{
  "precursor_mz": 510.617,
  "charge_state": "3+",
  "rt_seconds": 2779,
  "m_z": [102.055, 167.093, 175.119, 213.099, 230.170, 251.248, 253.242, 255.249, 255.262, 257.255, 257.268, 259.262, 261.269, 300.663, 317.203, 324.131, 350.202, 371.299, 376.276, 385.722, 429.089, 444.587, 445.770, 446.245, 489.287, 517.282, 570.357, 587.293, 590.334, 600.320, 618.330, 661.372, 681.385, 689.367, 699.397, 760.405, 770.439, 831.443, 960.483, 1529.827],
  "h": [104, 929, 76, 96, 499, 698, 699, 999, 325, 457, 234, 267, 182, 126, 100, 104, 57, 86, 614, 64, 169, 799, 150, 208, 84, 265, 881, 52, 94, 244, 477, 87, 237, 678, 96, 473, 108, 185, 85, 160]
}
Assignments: 376.276 y1 | 570.357 y2 | 699.397 y3 | 350.202 y3 2+ | 770.439 y4 | 385.722 y4 2+ | 317.203 b1 | 446.245 b2 | 517.282 b3 | 618.330 b4 | 689.367 b5 | 760.405 b6 | 831.443 b7 | 960.483 b8 | 681.385 y3-H2O | 600.320 b4-H2O | 489.287 a3 | 590.334 a4 | 661.372 a5 | 1529.827 prec | 102.055 imm(E) | 230.170 cleaved tag
Interpretation: [TMT6plex]-SEATAAAEH[Carbamidomethyl]K[TMT6plex] (good)
Chemical formula: C59[13C]8H110N16[15N]2O22; Calculated monoisotopic mass: 1528.8251 Da; Share of listed intensity explained: 47%; Protein's organism: Cyprinodon variegatus

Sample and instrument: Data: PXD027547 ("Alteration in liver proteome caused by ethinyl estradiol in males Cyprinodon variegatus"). Organism(s): Cyprinodon variegatus. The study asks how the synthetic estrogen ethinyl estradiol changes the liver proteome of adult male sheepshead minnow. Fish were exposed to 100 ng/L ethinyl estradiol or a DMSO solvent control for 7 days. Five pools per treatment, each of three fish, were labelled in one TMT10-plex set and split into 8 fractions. Sample conditions: run type: fraction series; material: liver; sex: male; TMT mix: 5 ethinyl estradiol 100 ng/L pools and 5 solvent control (DMSO) pools; time: 7 days exposure. Proteins were digested with trypsin. Instrument used: LTQ Orbitrap Elite.